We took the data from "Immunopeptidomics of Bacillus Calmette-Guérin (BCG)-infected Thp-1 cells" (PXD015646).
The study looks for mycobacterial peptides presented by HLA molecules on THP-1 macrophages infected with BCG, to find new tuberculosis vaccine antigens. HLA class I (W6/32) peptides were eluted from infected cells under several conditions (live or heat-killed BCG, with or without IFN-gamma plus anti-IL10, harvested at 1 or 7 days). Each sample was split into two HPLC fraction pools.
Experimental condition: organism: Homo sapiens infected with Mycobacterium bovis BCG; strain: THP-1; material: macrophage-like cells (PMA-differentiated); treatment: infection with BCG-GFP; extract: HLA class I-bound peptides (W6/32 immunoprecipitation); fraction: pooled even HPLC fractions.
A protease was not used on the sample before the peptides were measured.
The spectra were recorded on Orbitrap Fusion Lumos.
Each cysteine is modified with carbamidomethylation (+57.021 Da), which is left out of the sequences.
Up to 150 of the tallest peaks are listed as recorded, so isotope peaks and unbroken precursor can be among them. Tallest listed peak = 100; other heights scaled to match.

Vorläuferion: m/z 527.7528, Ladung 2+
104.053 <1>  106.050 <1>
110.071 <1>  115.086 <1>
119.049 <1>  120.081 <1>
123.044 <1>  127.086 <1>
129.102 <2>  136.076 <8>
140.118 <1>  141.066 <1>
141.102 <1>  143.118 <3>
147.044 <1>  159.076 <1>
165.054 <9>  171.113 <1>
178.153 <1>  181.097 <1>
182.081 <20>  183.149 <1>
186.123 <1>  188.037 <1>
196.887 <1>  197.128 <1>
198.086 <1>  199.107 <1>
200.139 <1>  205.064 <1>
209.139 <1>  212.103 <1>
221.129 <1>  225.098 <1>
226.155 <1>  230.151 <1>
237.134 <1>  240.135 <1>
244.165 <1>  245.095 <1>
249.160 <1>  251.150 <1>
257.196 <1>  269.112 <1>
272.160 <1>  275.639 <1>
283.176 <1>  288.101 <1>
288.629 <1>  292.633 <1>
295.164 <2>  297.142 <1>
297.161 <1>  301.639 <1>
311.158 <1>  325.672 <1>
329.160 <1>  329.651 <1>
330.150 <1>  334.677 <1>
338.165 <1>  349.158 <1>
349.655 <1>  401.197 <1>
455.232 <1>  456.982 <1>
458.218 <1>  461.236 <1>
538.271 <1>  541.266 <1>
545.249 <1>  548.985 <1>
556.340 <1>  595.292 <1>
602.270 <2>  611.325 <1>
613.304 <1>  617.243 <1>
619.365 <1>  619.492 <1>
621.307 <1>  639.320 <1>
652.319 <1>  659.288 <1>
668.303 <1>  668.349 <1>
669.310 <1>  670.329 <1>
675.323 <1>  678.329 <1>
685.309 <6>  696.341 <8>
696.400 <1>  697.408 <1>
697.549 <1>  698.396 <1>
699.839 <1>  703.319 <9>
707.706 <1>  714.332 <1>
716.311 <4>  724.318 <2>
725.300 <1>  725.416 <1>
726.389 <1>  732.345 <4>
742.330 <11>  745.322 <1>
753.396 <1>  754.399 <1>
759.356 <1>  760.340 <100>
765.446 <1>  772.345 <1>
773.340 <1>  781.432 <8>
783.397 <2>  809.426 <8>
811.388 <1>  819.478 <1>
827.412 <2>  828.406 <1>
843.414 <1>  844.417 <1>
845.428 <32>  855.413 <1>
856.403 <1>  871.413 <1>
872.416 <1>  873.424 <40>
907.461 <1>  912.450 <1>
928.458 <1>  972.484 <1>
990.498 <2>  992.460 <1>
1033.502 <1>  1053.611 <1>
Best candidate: M(+15.99)PRGSGTGIY
Confidence: 60%
Competing matches: CDRGLTGIY - 25%
The fragments do not clearly separate these candidates.
Neutral mass: 1053.491 Da
Peak assignments for the leading candidate:
104.053: imm(M)
136.076: imm(Y)
141.066: internal GT-H2O
143.118: internal GI-CO
159.076: internal GT
171.113: internal GI
181.097: b2-CH4SO
182.081: y1
245.095: b2
272.160: internal TGI
292.633: b6-H2O++
295.164: y2
301.639: b6++
401.197: b3
455.232: internal PRGSG
458.218: b4
538.271: b6-CH4SO
545.249: b5
602.270: b6
639.320: b7-CH4SO
675.323: a7
685.309: b7-H2O
696.341: b8-CH4SO
703.319: b7
732.345: a8
742.330: b8-H2O
760.340: b8
809.426: b9-CH4SO
845.428: a9
855.413: b9-H2O
856.403: b9-NH3
873.424: b9
907.461: y9